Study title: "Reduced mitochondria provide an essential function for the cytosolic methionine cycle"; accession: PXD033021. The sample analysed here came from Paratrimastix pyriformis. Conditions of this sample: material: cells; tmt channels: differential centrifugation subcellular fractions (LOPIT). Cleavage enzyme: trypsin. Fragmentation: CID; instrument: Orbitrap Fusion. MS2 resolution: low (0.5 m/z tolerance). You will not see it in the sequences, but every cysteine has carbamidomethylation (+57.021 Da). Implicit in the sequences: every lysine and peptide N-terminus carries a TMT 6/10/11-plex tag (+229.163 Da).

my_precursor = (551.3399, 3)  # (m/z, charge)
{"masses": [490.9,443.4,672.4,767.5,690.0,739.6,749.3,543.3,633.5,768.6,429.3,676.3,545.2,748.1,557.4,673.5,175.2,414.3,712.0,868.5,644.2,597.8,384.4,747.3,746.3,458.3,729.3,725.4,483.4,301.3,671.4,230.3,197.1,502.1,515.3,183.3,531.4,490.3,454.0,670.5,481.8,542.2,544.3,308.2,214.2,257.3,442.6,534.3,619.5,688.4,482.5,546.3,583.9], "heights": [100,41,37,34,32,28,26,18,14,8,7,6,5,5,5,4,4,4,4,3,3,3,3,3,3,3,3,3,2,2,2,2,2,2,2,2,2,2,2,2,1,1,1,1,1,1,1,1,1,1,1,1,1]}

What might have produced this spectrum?
ALEEGRPIVALVR
Probability correct: 99%

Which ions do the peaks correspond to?
y1 at 175.2, y4 at 458.3, y5 at 557.4, y6 at 670.5, y7 at 767.5, y7++ at 384.4, y9++ at 490.9, b1 at 301.3, b2 at 414.3, b3 at 543.3, b4 at 672.4, b5 at 729.3, b6++ at 443.4, b9++ at 597.8, b10++ at 633.5, b11++ at 690.0, b12++ at 739.6, b3 iso1 at 544.3, b4 iso1 at 673.5, y7 iso1 at 768.6

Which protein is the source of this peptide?
Narbonolide/10-deoxymethynolide synthase PikA1 (PAPYR_8948, A0ABQ8U9J5), residues 3082 to 3094.

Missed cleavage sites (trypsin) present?
Count: 0.

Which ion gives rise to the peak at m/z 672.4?
You are looking at b4 at m/z 672.4, which corresponds to the first 4 residues (ALEE), charge 1+.

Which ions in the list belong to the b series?
b1, b2, b3, b4, b5, b6, b9, b10, b11 and b12.